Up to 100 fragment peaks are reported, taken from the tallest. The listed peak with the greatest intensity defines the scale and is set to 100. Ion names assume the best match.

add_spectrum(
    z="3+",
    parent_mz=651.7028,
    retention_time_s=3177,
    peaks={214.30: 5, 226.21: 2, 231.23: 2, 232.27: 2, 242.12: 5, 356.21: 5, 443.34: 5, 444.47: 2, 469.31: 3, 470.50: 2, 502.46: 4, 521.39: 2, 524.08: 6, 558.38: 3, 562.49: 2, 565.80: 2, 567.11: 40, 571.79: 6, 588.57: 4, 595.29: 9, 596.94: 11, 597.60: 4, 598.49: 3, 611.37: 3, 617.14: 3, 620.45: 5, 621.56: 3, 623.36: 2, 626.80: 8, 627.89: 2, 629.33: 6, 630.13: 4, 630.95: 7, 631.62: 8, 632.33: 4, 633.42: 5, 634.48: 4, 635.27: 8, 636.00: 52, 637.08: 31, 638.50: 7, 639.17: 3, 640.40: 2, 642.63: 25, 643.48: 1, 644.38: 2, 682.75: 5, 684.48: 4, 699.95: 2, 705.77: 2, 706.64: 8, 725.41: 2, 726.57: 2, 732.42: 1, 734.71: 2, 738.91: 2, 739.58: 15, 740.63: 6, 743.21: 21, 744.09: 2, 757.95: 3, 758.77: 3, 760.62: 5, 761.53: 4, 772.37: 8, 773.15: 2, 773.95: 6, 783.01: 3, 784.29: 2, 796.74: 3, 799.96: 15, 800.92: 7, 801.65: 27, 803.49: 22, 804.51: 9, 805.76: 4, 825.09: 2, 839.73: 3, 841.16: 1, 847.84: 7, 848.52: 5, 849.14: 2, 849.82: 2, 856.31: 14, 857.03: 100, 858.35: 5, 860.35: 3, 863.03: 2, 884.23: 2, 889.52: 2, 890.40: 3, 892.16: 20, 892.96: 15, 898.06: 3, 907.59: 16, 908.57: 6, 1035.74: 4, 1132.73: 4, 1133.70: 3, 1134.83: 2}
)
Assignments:
502.46,y4
631.62,y5
760.62,y6
907.59,y7
1035.74,y8
1132.73,y9
567.11,y9(2+)
743.21,y12(2+)
856.31,y14(2+)
892.16,y15(2+)
595.29,y15(3+)
242.12,b2
356.21,b3
469.31,b4
684.48,b6
524.08,b9(2+)
597.60,b10(2+)
783.01,b13(2+)
839.73,b14(2+)
889.52,y7-H2O
803.49,b7-H2O
214.30,a2
804.51,b7-H2O+i
908.57,y7+i
1133.70,y9+i
Putative IDs:
1. [Carbamidomethyl]-LANLSKHPKFEEILTR (85%)
Modifications: carbamidomethylation on the N-terminus | Chemical formula: C88H145N25O25 | Intensity explained: 30% | Backbone bonds with an ion: 13 of 15 | Protein: Creatine kinase M-type (Ckm, P07310) | Taxon: Mus musculus

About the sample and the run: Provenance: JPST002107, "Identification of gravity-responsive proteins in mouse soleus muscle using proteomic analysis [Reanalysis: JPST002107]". The sample was sourced from Mus musculus. The protease used was trypsin. MS/MS on LTQ Orbitrap Elite, fragmentation by CID. MS2 resolution: low (0.5 m/z tolerance).